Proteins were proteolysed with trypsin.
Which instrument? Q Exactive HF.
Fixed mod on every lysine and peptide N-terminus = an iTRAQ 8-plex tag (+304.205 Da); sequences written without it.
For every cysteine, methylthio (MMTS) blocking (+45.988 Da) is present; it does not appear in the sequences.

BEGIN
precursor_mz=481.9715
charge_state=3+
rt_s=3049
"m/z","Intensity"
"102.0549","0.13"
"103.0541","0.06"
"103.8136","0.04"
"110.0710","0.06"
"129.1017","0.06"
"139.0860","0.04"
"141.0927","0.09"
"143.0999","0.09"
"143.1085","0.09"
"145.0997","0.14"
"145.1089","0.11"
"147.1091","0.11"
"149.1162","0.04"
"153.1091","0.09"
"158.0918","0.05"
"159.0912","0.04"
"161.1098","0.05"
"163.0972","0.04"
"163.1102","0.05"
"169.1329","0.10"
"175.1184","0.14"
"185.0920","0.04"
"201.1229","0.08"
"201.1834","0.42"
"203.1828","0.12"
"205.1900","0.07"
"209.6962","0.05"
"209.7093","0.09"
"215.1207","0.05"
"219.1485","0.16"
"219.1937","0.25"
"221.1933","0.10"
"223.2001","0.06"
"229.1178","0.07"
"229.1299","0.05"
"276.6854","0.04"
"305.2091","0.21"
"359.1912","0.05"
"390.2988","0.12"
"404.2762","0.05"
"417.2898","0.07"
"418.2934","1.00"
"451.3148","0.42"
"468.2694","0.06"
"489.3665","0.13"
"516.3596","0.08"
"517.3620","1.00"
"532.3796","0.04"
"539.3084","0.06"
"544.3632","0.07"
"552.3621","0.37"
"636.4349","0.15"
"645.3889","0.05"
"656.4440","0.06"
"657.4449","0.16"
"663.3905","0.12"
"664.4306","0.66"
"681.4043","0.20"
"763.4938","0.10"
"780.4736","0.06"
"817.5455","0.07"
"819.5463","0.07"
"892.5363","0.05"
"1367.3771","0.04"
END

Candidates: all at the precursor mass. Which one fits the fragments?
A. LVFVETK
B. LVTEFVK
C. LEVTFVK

Select A (LVFVETK).

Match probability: 99%
Assignments:
mz,ion
102.0549,immonium E
201.1229,int(VE-28)
229.1178,int(VE)
276.6854,y2^2+
305.2091,cleaved tag
390.2988,a1
418.2934,b1
451.3148,y1
489.3665,a2
517.3620,b2
552.3621,y2
636.4349,a3
663.3905,y3-18
664.4306,b3
681.4043,y3
763.4938,b4
780.4736,y4
892.5363,b5